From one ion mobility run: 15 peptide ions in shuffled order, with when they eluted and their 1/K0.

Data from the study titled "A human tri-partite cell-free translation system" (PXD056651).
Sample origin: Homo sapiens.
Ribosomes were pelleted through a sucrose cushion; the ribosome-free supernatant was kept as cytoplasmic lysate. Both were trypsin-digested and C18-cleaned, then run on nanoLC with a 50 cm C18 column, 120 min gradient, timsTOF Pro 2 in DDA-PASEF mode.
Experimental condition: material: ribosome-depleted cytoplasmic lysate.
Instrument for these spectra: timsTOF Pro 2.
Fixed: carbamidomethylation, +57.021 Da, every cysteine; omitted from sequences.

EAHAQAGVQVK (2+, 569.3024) RT 11.5 min; 1/K0 = 0.868
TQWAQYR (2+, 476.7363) RT 29.0 min; 1/K0 = 0.802
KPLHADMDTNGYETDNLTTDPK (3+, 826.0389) RT 41.8 min; 1/K0 = 0.941
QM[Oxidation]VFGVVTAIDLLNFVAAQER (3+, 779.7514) RT 105.7 min; 1/K0 = 1.056
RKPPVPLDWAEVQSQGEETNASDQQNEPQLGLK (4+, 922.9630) RT 73.6 min; 1/K0 = 0.962
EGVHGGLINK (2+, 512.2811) RT 19.0 min; 1/K0 = 0.851
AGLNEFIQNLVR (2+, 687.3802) RT 100.8 min; 1/K0 = 0.961
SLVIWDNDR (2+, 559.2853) RT 64.6 min; 1/K0 = 0.893
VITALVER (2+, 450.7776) RT 47.2 min; 1/K0 = 0.790
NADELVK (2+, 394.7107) RT 18.6 min; 1/K0 = 0.743
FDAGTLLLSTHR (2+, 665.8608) RT 69.3 min; 1/K0 = 1.008
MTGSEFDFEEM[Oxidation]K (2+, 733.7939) RT 54.1 min; 1/K0 = 0.983
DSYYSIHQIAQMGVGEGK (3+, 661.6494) RT 68.7 min; 1/K0 = 0.905
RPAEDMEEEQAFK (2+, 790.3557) RT 29.8 min; 1/K0 = 1.001
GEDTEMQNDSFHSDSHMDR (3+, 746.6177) RT 25.0 min; 1/K0 = 0.911